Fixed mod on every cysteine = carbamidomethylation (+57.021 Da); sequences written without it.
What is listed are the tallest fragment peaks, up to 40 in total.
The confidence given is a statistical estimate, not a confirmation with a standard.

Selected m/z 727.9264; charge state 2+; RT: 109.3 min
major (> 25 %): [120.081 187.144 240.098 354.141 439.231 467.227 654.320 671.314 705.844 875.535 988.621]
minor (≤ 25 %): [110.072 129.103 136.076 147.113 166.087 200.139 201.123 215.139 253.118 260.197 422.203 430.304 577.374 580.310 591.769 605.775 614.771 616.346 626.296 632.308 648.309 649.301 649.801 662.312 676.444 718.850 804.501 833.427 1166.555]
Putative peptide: [-18.0106]-EQNILAQVFGILK (75%)
Measured neutral mass: 1453.838 Da
Fragment annotation: 147.113 -> y1, 260.197 -> y2, 430.304 -> y4, 577.374 -> y5, 676.444 -> y6, 804.501 -> y7, 875.535 -> y8, 988.621 -> y9, 240.098 -> b2, 354.141 -> b3, 467.227 -> b4, 580.310 -> b5, 129.103 -> y1-H2O, 439.231 -> a4, 120.081 -> imm. F

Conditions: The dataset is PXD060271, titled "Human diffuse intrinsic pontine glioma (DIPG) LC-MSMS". Species of origin: Homo sapiens. Whole cell lysates pulled down with anti-Flag affinity gel; eluates run on SDS-PAGE, Coomassie-stained, all bands excised and in-gel digested; LC-MS/MS on Q Exactive HF; proteins searched against human UniProt at 1% FDR. Sample details: material: cells; extract: anti-Flag immunoprecipitation. The enzyme used for digestion was trypsin. The spectra come from Q Exactive HF, and fragmentation was by HCD.